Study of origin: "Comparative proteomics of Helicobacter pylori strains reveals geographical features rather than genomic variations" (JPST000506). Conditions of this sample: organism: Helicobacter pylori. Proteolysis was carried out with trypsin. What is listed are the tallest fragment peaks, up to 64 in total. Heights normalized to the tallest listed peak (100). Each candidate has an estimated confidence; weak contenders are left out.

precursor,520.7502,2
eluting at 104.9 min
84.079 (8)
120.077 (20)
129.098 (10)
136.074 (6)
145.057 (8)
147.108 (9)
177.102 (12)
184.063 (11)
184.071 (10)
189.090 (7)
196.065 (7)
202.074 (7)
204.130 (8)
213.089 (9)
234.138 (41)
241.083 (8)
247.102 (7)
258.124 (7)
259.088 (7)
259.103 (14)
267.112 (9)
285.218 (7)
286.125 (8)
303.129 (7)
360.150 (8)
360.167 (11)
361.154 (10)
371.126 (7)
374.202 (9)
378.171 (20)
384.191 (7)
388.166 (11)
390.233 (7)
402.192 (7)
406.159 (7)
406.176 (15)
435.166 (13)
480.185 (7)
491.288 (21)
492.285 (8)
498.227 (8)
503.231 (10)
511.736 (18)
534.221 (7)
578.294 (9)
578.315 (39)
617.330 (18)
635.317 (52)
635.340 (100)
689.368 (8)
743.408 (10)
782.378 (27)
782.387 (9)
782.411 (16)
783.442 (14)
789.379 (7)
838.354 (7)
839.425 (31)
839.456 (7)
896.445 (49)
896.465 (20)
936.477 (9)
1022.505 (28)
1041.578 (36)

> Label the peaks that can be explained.
mz,ion
390.23,y4
491.29,y5 +T
578.32,y6 +S
635.34,y7 +G
782.41,y8 +F
839.43,y9 +G
896.45,y10 +G
259.10,b4
406.18,b5 +F
617.33,y7-H2O
184.07,b3-H2O
388.17,b5-H2O
303.13,int(GSTG)
84.08,Imm-K-NH3

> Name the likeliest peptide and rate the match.
GSGGFGSTGVSK, probability 0.99

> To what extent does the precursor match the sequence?
Using the theoretical m/z of 520.7540, one obtains an error of -7.3 ppm.

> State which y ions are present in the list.
y4, y5, y6, y7, y8, y9 and y10.

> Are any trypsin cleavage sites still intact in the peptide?
Zero.

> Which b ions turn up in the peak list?
b4 and b5.